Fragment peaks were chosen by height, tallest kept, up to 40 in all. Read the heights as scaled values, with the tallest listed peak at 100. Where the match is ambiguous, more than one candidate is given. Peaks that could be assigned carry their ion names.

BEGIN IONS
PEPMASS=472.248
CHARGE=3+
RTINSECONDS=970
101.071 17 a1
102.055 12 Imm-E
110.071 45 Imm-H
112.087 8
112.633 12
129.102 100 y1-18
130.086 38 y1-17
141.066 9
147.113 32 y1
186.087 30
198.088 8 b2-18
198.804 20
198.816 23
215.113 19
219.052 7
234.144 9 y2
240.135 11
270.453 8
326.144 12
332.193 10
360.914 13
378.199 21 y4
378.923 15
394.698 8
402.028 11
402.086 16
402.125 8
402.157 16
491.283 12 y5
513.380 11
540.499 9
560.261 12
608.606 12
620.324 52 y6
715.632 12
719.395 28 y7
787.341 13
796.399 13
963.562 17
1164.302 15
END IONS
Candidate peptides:
1. QSNKHTVELSGSK (0.99)
Modifications: none
Elemental formula: C58H99N19O22
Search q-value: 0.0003
Protein: Arginase (Q6WVP6)
Stretches of unproven order: Q1-T6, S10-G11

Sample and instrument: The sample originates from Schistosoma mansoni. Sample details: material: esophageal fragment; time: adult, 45 days after mouse infection. Digestion was done with trypsin.